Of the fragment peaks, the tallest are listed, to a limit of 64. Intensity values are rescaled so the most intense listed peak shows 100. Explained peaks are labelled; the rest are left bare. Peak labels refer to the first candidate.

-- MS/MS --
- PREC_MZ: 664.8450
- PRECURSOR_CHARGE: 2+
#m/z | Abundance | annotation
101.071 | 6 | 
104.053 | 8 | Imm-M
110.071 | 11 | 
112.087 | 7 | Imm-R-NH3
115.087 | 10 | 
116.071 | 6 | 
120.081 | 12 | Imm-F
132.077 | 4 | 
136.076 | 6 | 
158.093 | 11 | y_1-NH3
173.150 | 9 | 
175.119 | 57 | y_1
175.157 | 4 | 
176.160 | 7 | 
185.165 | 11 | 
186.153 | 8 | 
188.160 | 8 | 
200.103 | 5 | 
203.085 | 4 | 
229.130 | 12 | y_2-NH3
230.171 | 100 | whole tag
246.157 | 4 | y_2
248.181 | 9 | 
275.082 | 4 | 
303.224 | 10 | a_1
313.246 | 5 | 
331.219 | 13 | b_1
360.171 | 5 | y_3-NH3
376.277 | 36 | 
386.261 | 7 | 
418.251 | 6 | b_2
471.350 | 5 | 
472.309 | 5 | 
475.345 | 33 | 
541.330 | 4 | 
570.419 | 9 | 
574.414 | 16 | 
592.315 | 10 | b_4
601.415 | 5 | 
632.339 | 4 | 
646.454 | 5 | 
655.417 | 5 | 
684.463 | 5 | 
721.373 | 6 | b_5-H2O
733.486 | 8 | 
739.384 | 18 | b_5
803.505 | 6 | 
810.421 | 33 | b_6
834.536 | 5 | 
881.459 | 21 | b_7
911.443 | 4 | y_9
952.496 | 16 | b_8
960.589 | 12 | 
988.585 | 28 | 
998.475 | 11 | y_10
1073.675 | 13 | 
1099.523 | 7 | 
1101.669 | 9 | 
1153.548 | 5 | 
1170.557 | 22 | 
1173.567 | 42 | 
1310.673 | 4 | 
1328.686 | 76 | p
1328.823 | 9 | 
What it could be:
#1 [TMT6plex]-TSSSFAAAMAR (confident, 99%)
Mods: a TMT 6/10/11-plex tag on the N-terminus; Molecular formula: C53[13C]4H94N15[15N]O18S; Precursor error: -0.2 ppm; Matched intensity: 51%; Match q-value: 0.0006; Protein match: Multifunctional protein CAD (CAD, P27708); Neutral mass: 1327.675 Da

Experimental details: Species sampled: Homo sapiens. Conditions of this sample: strain: iPSC line with NKX2-1 GFP and SFTPC tdTomato reporters; material: iPSC-derived alveolar epithelial type 2 cells; genotype: doxycycline-inducible KRAS G12D in AAVS1; extract: whole proteome; tmt mix: doxycycline vs vehicle. The protease here was trypsin. Run on Q Exactive HF-X. Where isotope peaks gave a fragment's charge, it was converted to its singly charged m/z.